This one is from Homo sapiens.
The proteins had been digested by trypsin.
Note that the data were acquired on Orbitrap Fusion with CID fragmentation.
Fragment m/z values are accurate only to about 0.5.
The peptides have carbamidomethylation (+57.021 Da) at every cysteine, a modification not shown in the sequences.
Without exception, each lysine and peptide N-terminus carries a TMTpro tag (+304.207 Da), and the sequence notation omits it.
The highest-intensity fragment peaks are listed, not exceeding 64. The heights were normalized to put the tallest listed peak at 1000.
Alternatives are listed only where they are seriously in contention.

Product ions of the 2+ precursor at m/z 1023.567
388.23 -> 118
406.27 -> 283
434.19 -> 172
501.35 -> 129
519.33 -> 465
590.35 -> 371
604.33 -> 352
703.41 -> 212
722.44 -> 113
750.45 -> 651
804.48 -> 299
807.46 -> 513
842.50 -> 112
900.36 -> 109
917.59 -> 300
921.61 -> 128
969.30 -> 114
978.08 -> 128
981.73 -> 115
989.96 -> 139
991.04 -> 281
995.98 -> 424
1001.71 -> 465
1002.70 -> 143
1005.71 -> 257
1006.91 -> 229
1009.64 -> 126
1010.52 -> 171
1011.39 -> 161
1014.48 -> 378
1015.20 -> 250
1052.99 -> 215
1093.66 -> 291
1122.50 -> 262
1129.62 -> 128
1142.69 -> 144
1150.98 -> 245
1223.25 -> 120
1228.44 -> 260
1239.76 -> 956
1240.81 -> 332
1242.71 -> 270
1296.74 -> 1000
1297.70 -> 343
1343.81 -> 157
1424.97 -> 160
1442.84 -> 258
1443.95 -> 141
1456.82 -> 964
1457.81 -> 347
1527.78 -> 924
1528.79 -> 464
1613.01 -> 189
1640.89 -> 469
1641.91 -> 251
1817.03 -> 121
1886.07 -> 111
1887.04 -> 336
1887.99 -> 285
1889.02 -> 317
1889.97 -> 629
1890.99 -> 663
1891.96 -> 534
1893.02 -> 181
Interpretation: TIACGPPQLTVGLTASR (confidence 99%)
Mods: only the fixed ones
Bond coverage: 12 of 16
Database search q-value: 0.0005
Protein: KN motif and ankyrin repeat domain-containing protein 1 (KANK1, Q14678)
Protein positions: 778-794
Organism: Homo sapiens
Identified fragments: 1296.74 y13, 1456.82 y14, 1239.76 y12, 1527.78 y15, 750.45 b4, 807.46 b5, 1640.89 y16, 519.33 b2, 1001.71 b7, 1528.79 y15 iso1, 1014.48 parent-H2O++, 590.35 b3, 604.33 y6, 1457.81 y14 iso1, 1297.70 y13 iso1, 1240.81 y12 iso1, 917.59 y9, 804.48 y8, 406.27 b1, 1242.71 b9, 1442.84 b11, 1641.91 y16 iso1, 703.41 y7, 1613.01 b13, 434.19 y4, 1343.81 b10, 1142.69 y11, 1002.70 b7 iso1, 1443.95 b11 iso1, 501.35 b2-H2O, 1129.62 b8, 722.44 a4